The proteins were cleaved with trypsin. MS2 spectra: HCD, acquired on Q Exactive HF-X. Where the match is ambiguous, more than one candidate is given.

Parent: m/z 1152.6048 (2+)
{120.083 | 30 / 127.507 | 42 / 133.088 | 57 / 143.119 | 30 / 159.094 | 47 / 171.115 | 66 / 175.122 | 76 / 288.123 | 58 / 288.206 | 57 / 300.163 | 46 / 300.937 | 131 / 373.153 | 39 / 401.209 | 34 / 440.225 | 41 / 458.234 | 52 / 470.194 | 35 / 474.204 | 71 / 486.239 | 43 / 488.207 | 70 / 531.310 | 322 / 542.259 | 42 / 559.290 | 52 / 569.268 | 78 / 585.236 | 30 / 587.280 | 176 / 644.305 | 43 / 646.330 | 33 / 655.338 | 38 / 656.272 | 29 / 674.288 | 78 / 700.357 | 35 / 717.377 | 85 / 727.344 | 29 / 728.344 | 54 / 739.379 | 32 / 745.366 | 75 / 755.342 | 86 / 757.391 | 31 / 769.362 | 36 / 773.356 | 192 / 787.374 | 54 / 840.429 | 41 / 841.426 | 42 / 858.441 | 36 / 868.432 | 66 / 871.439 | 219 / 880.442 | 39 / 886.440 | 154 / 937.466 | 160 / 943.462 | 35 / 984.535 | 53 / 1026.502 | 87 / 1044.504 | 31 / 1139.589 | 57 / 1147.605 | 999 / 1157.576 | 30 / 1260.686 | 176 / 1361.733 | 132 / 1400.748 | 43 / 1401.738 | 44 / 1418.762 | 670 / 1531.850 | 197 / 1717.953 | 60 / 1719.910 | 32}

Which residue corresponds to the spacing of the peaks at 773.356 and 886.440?
The observed gap, 113.084, agrees with the residue mass of leucine or isoleucine (L/I), 113.084.

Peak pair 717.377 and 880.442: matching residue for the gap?
Here the gap is 163.065, a match for tyrosine (Y) with its residue mass of 163.063.

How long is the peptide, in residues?
Residues: 21.

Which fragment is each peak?
143.119 [a_2]; 159.094 [imm. W]; 171.115 [b_2]; 175.122 [y_1]; 288.123 [internal-ETG]; 288.206 [y_2]; 300.163 [b_3]; 373.153 [internal-GEW]; 401.209 [b_4]; 440.225 [b_5-18]; 458.234 [b_5]; 474.204 [internal-TGEW]; 486.239 [internal-GEWI]; 531.310 [y_4]; 569.268 [b_6-18]; 587.280 [b_6]; 700.357 [y_6-17]; 717.377 [y_6]; 745.366 [a_7]; 755.342 [b_7-18]; 773.356 [b_7]; 858.441 [a_8]; 868.432 [b_8-18]; 880.442 [y_7]; 886.440 [b_8]; 937.466 [y_8]; 943.462 [b_9]; 1026.502 [b_10-18]; 1044.504 [b_10]; 1139.589 [b_11-18]; 1147.605 [y_10]; 1260.686 [y_11]; 1361.733 [y_12]; 1400.748 [y_13-18]; 1401.738 [y_13-17]; 1418.762 [y_13]; 1531.850 [y_14]

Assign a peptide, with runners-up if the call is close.
* VAETGEWIGTLPIGYADGWLR, 0.99

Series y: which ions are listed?
y1, y2, y4, y6, y7, y8, y10, y11, y12, y13 and y14.

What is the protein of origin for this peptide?
Alanine racemase (CNY62_09360, A0A1D2LLD6, Brochothrix thermosphacta), residues 272 to 292 (shared; other genes: 1).

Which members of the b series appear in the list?
b2, b3, b4, b5, b6, b7, b8, b9 and b10.

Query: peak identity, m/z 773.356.
The ion at m/z 773.356 is b_7, corresponding to the first 7 residues (VAETGEW), charge 1+.